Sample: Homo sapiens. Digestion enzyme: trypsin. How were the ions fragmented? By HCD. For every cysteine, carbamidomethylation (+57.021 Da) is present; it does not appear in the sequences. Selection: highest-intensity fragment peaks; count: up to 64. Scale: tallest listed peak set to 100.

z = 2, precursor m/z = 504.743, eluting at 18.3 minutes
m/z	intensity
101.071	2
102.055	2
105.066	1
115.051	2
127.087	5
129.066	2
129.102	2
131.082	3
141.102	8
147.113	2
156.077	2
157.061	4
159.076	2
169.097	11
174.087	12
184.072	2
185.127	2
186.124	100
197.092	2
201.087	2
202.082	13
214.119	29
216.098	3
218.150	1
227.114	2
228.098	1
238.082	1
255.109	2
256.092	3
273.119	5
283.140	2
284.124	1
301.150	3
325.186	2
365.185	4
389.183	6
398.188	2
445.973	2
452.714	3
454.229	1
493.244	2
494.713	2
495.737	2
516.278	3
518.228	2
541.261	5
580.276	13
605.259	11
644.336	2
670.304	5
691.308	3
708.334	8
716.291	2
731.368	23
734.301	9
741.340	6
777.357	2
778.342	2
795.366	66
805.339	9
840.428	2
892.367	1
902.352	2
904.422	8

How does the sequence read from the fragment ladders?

Since the precursor at m/z 504.743 has charge 2+, its neutral mass is 1007.471 Da.

The y-ion series, read from the C-terminus, with a start of 19.018 (water plus a proton):
y1 147.113: +128.095 = K
y2 218.150: +71.037 = A
y3 365.185: +147.035 = M(+15.99)
y4 493.244: +128.059 = Q
y5 580.276: +87.032 = S
y6 708.334: +128.058 = Q
y7 795.366: +87.032 = S
Step from the last y ion to MH+: 213.11 = a gap (could be G + R, or N + V, in either order)

The b series goes from the N-terminus, and its starting value is a proton (1.007):
b2 214.119: +213.112 = a gap (could be G + R, or N + V, in either order)
b3 301.150: +87.031 = S

Putting the steps together: (213.112 Da)SQSQM(+15.99)AK. This is not a full sequence.

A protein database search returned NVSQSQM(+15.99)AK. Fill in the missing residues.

Gap 213.112 -> NV (213.111)
Its calculated mass is 1007.471 Da, and the precursor gives 1007.471.

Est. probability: 99%
Peak labels:
m/z 101.071: imm. Q
m/z 129.102: y1-H2O
m/z 147.113: y1
m/z 186.124: a2
m/z 197.092: b2-NH3
m/z 214.119: b2
m/z 216.098: internal SQ
m/z 218.150: y2
m/z 283.140: b3-H2O
m/z 284.124: b3-NH3
m/z 301.150: b3
m/z 365.185: y3
m/z 389.183: y7-H2O++
m/z 398.188: y7++
m/z 493.244: y4
m/z 495.737: parent-H2O++
m/z 516.278: y5-CH4SO
m/z 580.276: y5
m/z 644.336: y6-CH4SO
m/z 691.308: y6-NH3
m/z 708.334: y6
m/z 731.368: y7-CH4SO
m/z 777.357: y7-H2O
m/z 778.342: y7-NH3
m/z 795.366: y7